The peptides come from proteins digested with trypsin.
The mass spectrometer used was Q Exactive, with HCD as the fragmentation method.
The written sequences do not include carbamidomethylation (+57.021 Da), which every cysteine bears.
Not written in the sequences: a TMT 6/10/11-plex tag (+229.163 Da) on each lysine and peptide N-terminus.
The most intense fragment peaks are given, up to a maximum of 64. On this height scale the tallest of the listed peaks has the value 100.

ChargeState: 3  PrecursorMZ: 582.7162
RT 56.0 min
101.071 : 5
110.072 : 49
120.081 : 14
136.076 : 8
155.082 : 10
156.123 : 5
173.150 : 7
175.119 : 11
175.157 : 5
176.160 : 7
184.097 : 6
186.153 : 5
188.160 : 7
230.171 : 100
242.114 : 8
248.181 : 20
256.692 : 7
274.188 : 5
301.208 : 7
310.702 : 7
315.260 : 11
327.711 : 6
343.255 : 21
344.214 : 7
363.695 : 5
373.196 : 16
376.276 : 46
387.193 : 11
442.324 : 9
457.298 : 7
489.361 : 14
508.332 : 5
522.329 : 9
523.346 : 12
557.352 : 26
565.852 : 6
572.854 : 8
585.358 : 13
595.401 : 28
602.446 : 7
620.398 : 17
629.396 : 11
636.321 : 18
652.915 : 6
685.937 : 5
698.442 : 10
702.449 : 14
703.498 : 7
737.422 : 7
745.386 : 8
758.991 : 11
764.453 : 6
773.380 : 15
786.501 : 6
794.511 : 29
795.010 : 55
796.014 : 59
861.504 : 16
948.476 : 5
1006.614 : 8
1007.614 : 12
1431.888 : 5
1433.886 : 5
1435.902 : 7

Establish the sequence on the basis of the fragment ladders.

The neutral mass calculated from the precursor m/z 582.7162 and charge 3+ is 1745.127 Da.

y series from the C-terminal end, starting value H2O + H+ (19.018):
y1 376.276: +357.258 = K(+229.16)
y2 489.361: +113.085 = L/I
y3 602.446: +113.085 = L/I
y4 703.498: +101.052 = T
Subtract the last y ion from the whole peptide (MH+): 1042.64 = residues left unassigned

b ladder from the N-terminus, baseline proton = 1.007:
b1 343.255: +342.248 = L/I with the terminal +229.16
b2 442.324: +99.069 = V
b3 557.352: +115.028 = D

From b 557.352, y 703.498 and the neutral mass: 486.29 = a mass that would fit E + K(+229.16)

Sequence with mass gaps: LVD[486.29 Da]TLLK. Leu and Ile weigh the same, so both are written L.

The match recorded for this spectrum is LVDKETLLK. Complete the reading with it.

- K(tmt)E: calculated 486.300, observed 486.29
Peptide mass: 1745.127 Da (calculated).

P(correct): 0.99
Peak assignments: 230.171 (tag ion); 376.276 (y1); 595.401 (y6++); 557.352 (b3); 343.255 (b1); 702.449 (y8++); 489.361 (y2); 315.260 (a1); 629.396 (b7++); 442.324 (b2); 522.329 (b5++); 572.854 (b6++); 703.498 (y4); 602.446 (y3); 652.915 (y7++); 685.937 (b8++)